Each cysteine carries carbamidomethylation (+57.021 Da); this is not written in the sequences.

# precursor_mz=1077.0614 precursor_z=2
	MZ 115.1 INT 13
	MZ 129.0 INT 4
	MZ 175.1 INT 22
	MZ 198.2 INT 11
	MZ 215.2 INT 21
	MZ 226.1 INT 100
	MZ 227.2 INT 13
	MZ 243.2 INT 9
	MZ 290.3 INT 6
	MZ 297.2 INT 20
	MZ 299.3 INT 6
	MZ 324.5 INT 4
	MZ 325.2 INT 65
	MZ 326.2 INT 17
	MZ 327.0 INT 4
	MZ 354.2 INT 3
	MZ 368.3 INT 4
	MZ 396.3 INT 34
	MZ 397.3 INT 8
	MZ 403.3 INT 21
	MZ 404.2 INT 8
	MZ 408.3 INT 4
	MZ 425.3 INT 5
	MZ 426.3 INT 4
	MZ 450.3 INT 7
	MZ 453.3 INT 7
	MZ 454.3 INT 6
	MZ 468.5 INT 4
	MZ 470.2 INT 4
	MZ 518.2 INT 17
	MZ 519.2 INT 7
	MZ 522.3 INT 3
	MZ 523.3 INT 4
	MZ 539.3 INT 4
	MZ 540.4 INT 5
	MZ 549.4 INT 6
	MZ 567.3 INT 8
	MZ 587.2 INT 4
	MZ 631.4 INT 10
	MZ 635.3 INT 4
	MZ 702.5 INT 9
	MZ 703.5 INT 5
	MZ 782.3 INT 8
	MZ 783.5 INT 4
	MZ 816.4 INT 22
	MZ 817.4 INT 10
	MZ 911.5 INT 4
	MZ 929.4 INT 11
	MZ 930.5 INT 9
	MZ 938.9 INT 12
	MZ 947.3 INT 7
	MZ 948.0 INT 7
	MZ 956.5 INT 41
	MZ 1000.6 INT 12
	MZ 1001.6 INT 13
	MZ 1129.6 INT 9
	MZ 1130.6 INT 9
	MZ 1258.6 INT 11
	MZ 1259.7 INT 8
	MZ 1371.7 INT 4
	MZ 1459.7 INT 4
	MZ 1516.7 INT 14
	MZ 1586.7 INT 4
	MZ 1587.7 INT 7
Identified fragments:
| m/z | ion |
|---|---|
| 175.1 | y1 +R |
| 290.3 | y2 +D |
| 403.3 | y3 +L |
| 518.2 | y4 +D |
| 631.4 | y5 +L |
| 702.5 | y6 +A |
| 816.4 | y7 +N |
| 929.4 | y8 +L |
| 1000.6 | y9 +A |
| 1129.6 | y10 +E |
| 1258.6 | y11 +E |
| 1371.7 | y12 +L |
| 1586.7 | y15 +AGS |
| 243.2 | b2 +EI |
| 468.5 | b4 +PQ |
| 567.3 | b5 +V |
| 782.3 | b8 +AGS |
| 911.5 | y8-H2O |
| 450.3 | b4-H2O |
| 549.4 | b5-H2O |
| 215.2 | a2 |
| 539.3 | a5 |
| 404.2 | y3 iso1 |
| 519.2 | y4 iso1 |
| 703.5 | y6 iso1 |
| 783.5 | b8 iso1 |
| 817.4 | y7 iso1 |
| 1259.7 | y11 iso1 |
Candidates, best first:
1. EIPQVAGSLEEALNALDLDR, 0.99
Modified residues: none; Molecular formula: C92H153N25O34; Error: +3.3 ppm; Bonds covered: 15 of 19; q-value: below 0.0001; Measured neutral mass: 2152.108 Da; Order not shown by the fragments: E1-I2, P3-Q4, A6-S8

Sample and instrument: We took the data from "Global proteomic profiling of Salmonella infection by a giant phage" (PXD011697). The material is from Salmonella phage SPN3US. Experimental condition: material: cells; medium: M9CA medium with glucose. The protease used was trypsin. Run on Orbitrap Fusion Lumos. Low-resolution MS/MS; allow 0.5 m/z on fragment masses.